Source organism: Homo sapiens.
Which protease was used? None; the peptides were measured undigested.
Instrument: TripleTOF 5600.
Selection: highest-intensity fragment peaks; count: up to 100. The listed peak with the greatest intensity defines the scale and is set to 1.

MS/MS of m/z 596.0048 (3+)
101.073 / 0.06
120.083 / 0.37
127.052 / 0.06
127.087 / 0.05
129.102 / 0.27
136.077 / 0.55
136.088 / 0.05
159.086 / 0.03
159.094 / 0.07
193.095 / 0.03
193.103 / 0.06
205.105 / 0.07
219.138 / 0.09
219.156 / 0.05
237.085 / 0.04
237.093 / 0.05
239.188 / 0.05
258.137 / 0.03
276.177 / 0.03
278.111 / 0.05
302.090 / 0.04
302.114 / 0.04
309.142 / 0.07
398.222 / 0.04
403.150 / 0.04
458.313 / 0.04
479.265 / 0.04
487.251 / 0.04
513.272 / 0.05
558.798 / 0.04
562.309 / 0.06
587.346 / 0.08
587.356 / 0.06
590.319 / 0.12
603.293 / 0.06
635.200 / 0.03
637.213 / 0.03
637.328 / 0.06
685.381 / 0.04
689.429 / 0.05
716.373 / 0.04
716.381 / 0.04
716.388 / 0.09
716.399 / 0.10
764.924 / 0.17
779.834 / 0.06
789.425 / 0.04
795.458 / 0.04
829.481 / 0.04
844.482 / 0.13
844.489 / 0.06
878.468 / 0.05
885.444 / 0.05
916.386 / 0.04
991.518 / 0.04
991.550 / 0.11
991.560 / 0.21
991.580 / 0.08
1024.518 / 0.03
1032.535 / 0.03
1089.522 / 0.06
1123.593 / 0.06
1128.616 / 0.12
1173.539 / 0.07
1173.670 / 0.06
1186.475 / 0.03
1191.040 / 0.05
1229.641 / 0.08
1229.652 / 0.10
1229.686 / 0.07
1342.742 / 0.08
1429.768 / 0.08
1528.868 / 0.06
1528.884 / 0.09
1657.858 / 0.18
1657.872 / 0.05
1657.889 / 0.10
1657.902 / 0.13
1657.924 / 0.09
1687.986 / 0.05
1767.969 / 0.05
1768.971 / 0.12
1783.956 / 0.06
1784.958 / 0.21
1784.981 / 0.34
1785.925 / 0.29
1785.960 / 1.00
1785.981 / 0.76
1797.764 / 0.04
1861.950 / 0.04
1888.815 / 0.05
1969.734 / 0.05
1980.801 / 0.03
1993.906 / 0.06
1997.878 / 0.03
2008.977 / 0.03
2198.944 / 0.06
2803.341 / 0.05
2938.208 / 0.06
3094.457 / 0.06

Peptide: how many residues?
A total of 15 residues.

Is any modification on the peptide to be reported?
Modifications to report: none.

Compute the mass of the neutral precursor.
Take the m/z, subtract 1.00728, multiply what remains by 3, and you get 1784.993 Da.

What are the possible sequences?
KESVITHFKEEIGRL (prob. 99%)

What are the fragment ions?
120.083 immonium F, 398.222 b7(2+), 458.313 y4, 587.356 y5, 590.319 precursor-NH3(3+), 716.399 y6, 764.924 y13(2+), 844.489 y7, 991.560 y8, 1128.616 y9, 1229.652 y10, 1342.742 y11, 1528.868 y13, 1657.889 y14, 1785.981 precursor

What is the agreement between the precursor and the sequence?
By calculation the m/z is 596.0001, which means an error of +7.9 ppm.

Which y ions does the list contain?
y4, y5, y6, y7, y8, y9, y10, y11, y13 and y14.

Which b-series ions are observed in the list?
b7.

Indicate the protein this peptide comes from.
Tax1-binding protein 1 (TAX1BP1, Q86VP1), residues 311 to 325.